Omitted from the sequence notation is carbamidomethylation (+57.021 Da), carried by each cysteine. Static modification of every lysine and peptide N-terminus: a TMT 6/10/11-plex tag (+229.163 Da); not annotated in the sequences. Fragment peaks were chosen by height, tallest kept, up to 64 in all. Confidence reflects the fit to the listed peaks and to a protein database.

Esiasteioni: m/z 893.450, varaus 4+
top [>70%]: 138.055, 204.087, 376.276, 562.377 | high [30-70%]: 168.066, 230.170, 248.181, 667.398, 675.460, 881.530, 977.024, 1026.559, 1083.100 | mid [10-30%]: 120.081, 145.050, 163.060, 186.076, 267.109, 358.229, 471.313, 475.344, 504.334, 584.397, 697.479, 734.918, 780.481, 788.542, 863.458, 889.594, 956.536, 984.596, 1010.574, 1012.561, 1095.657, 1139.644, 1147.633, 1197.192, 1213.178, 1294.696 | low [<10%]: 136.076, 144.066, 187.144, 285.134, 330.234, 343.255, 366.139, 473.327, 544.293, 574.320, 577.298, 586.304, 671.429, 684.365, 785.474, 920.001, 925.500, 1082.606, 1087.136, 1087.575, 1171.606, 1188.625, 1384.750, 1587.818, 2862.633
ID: LQLSNGN(+1378.48)MTLTLLSVK via the M+2 peak
Assignment confidence: probable
Runners-up: none
Chemical formula: C143[13C]8H260N24[15N]2O68S | Explained intensity: 53% | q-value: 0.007 | Taxon: Homo sapiens | Order taken from the database: G6-N7
Fragment ions: oxonium HexNAc fragment at 138.055; oxonium HexNAc fragment at 144.066; oxonium HexNAc-2H2O at 168.066; oxonium HexNAc-H2O at 186.076; oxonium HexNAc at 204.087; tag ion at 230.170; b1 at 343.255; oxonium HexHexNAc at 366.139; y1 at 376.276; b2 at 471.313; y2 at 475.344; y3 at 562.377; b3 at 584.397; b4 at 671.429; y4 at 675.460; b5 at 785.474; y5 at 788.542; y6 at 889.594; b7 at 956.536; b8 at 1087.575; Y0(2+) at 1095.657; b9-NH3 at 1171.606; b9 at 1188.625; Y1(2+) at 1197.192; b11-H2O at 1384.750

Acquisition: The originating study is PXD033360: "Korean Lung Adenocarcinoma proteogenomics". Material from Homo sapiens was analysed. Recorded for this sample: material: lung tissue; clinical group: never-smoker lung adenocarcinoma without EGFR or ALK alteration; extract: tryptic peptides, high-pH reversed-phase fraction, global proteome; fraction: 23. Cleavage enzyme: trypsin. Instrument: Q Exactive; fragmentation: HCD.